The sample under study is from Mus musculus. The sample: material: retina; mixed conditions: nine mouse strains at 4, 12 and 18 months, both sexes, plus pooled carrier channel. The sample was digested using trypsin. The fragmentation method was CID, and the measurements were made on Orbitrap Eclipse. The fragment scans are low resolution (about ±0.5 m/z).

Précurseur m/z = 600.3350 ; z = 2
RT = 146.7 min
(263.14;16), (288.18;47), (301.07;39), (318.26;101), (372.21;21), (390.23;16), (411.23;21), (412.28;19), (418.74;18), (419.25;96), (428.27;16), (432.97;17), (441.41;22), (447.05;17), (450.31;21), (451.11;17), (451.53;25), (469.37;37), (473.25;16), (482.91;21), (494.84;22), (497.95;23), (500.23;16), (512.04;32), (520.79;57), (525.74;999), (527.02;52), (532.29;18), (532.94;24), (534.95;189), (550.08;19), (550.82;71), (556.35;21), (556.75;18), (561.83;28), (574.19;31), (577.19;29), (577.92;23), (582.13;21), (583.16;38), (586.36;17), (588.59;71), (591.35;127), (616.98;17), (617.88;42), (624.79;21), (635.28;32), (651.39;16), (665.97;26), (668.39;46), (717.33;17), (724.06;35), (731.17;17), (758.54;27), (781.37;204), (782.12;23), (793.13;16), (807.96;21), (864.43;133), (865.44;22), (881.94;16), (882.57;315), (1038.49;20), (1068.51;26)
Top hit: [TMTpro]-ESFLTWL 95%
Mods: a TMTpro tag on the N-terminus
Elemental formula: C52[13C]7H87N9[15N]2O15
Precursor error: -0.3 ppm
Bonds covered: 4 of 6
Protein's organism: Mus musculus
Precursor neutral mass: 1198.655 Da
Fragment ions: 882.57 is b5, 781.37 is b4, 864.43 is b5-18, 591.35 is parent-18^2, 318.26 is y2, 419.25 is y3, 668.39 is b3, 1068.51 is b6, 865.44 is b5-18 M+1